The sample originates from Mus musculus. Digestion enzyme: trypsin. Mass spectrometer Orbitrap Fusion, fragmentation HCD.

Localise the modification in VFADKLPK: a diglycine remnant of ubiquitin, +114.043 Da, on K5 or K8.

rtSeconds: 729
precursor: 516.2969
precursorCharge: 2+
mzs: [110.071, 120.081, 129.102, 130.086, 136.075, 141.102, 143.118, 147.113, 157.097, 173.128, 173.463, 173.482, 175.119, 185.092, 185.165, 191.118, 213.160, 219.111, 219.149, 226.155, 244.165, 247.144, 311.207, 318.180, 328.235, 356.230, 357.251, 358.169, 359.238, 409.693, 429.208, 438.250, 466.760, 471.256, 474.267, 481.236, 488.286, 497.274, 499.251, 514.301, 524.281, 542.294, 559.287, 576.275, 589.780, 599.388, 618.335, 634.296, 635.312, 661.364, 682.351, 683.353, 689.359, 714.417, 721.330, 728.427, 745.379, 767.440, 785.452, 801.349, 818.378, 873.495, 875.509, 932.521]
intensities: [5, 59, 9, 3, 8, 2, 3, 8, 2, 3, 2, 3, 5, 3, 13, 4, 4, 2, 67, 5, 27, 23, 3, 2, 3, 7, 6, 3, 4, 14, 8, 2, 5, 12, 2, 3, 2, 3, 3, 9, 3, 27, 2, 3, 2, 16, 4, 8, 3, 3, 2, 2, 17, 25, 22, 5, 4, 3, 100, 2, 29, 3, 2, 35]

The site of modification is K5; the peptide is VFADK[GG]LPK. A modification at K5 accounts for y1 at 147.113, y2 at 244.165 and y3 at 357.251, whereas one at K8 does not.

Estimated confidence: near certain, 99%
Annotated peaks: imm F = 120.081; y1-H2O = 129.102; y1-NH3 = 130.086; y1 = 147.113; internal FA-CO = 191.118; internal FA = 219.111; a2 = 219.149; y2-H2O = 226.155; y2 = 244.165; b2 = 247.144; b3 = 318.180; internal K[GG]L-CO = 328.235; internal K[GG]L = 356.230; y3 = 357.251; internal DK[GG] = 358.169; internal ADK[GG] = 429.208; y7++ = 466.760; internal DK[GG]L = 471.256; internal ADK[GG]L = 542.294; internal FADK[GG] = 576.275; y4 = 599.388; y5 = 714.417; y6-H2O = 767.440; y6 = 785.452; y7 = 932.521